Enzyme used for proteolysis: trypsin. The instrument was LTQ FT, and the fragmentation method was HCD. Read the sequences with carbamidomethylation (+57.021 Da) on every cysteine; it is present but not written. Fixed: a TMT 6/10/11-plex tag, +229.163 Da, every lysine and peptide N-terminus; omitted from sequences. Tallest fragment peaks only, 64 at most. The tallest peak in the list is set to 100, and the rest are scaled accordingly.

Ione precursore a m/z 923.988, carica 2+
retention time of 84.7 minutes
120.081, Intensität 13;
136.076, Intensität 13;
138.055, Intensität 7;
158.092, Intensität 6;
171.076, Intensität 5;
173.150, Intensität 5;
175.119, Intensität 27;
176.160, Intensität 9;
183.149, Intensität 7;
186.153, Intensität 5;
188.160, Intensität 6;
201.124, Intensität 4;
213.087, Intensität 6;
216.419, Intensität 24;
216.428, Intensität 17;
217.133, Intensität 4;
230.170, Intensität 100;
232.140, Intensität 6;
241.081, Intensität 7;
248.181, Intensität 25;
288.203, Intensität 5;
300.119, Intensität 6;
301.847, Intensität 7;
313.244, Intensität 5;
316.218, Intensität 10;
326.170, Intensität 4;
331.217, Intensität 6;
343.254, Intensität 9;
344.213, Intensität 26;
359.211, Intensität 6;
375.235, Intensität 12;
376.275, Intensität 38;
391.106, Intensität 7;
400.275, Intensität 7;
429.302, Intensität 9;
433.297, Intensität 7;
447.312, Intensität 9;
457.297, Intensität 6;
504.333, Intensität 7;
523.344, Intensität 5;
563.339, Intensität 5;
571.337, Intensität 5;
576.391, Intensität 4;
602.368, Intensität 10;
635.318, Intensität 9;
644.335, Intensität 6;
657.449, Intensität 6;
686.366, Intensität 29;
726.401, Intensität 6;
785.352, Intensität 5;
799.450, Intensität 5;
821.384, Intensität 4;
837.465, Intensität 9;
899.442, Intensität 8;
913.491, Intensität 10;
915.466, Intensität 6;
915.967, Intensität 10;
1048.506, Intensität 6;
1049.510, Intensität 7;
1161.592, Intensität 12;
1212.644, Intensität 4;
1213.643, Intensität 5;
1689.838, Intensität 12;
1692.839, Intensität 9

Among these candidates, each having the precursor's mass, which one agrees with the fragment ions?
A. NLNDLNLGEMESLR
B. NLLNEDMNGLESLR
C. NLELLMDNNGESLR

The peptide is NLNDLNLGEMESLR (A). Matched b and y ions per candidate: 14 for A, 5 for B and 5 for C.

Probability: 0.90
Assigned peaks: 175.119 y(1) +R; 288.203 y(2) +L; 375.235 y(3) +S; 635.318 y(5) +ME; 821.384 y(7) +GE; 1048.506 y(9) +NL; 1161.592 y(10) +L; 344.213 b(1) +N; 457.297 b(2) +L; 571.337 b(3) +N; 686.366 b(4) +D; 799.450 b(5) +L; 913.491 b(6) +N; 1212.644 b(9) +LGE; 158.092 y(1)-NH3; 316.218 a(1); 429.302 a(2); 915.466 prec-NH3²⁺; 230.170 tag ion; 915.967 prec-NH3²⁺ M+1; 1049.510 y(9) M+1; 1213.643 b(9) M+1